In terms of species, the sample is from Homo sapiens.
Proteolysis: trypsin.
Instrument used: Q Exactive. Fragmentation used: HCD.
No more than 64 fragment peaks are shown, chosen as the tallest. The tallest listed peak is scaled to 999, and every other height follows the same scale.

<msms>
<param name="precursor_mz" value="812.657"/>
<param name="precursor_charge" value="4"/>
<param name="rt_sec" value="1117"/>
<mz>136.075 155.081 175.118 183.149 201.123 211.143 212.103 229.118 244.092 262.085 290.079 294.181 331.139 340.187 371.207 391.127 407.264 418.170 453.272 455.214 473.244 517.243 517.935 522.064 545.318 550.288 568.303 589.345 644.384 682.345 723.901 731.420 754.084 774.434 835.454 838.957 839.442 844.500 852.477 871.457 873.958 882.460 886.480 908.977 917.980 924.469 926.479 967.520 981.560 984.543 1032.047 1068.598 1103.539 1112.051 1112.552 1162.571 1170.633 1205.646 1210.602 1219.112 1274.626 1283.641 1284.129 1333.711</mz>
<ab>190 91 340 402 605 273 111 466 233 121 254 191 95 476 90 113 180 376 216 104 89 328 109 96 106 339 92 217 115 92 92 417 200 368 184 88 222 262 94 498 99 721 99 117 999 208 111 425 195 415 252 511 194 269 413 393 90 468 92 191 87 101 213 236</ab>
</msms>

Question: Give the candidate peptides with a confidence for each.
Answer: VEQDPLELTC[Carbamidomethyl]EVASETIQHSHLSVAWLR
Reliability: 99%

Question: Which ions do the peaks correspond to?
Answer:
175.118 y1
183.149 internal-PL-CO
201.123 a2
211.143 internal-PL
229.118 b2
244.092 internal-QD
262.085 internal-TC[Carbamidomethyl]
290.079 internal-C[Carbamidomethyl]E
340.187 internal-PLE
371.207 internal-AWL
391.127 internal-TC[Carbamidomethyl]E
453.272 internal-PLEL
455.214 internal-DPLE
545.318 y4
644.384 y5
682.345 b6
723.901 y12 2+
731.420 y6
774.434 y13 2+
838.957 y14 2+
844.500 y7
873.958 y15-NH3 2+
882.460 y15 2+
908.977 y16-H2O 2+
917.980 y16 2+
924.469 b8
967.520 y17 2+
981.560 y8
1032.047 y18 2+
1068.598 y9
1103.539 y19-NH3 2+
1112.051 y19 2+
1112.552 y19 2+ 13C
1162.571 y20 2+
1205.646 y10
1210.602 y21-NH3 2+
1219.112 y21 2+
1274.626 y22-H2O 2+
1283.641 y22 2+
1333.711 y11

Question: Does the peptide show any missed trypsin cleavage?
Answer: Missed sites: 0.

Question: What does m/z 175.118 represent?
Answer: For m/z 175.118, the assignment is y1: the last residue (R), charge 1+.